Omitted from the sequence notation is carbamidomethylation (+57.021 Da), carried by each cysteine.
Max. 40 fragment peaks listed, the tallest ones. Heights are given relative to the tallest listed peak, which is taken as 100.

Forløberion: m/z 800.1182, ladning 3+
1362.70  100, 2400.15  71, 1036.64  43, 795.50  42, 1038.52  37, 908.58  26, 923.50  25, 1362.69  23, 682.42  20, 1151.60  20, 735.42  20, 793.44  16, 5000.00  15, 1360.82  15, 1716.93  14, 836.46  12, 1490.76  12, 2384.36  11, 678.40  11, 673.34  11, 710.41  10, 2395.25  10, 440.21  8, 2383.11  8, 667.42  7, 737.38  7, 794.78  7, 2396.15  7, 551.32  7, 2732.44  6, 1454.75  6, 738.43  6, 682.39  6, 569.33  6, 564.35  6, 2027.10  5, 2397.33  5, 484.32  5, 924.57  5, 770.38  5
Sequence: LKEPTIILQPNLDSTGNYIIR
Estimated confidence: high, 99%
PTMs: none
Chemical formula: C108H180N28O33
Theoretical neutral mass: 2397.3268 Da
Bond coverage: 12 of 20
Measured neutral mass: 2397.333 Da
Residues the ladder does not order: L1-T5, P10-N11, Y18-R21
Explained peaks:
1362.70  100 <y12>, 2400.15  71 <unknown>, 1036.64  43 <b9>, 795.50  42 <b7>, 1038.52  37 <y9>, 908.58  26 <b8>, 923.50  25 <y8>, 1362.69  23 <unknown>, 682.42  20 <b6>, 1151.60  20 <y10>, 735.42  20 <y6>, 793.44  16 <unknown>, 5000.00  15 <unknown>, 1360.82  15 <b12>, 1716.93  14 <y15>, 836.46  12 <y7>, 1490.76  12 <y13>, 2384.36  11 <unknown>, 678.40  11 <y5>, 673.34  11 <y12-NH3^2>, 710.41  10 <unknown>, 2395.25  10 <unknown>, 440.21  8 <internal PNLD>, 2383.11  8 <unknown>, 667.42  7 <unknown>, 737.38  7 <y13-NH3^2>, 794.78  7 <unknown>, 2396.15  7 <unknown>, 551.32  7 <b5-H2O>, 2732.44  6 <unknown>, 1454.75  6 <unknown>, 738.43  6 <b13^2>, 682.39  6 <unknown>, 569.33  6 <b5>, 564.35  6 <y4>, 2027.10  5 <unknown>, 2397.33  5 <unknown>, 484.32  5 <unknown>, 924.57  5 <unknown>, 770.38  5 <unknown>

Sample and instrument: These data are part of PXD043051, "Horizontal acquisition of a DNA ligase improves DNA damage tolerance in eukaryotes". This one is from Adineta vaga. Sample details: material: whole animal soluble protein extract. Proteins were cut into peptides with trypsin. The mass spectrometer was timsTOF Pro.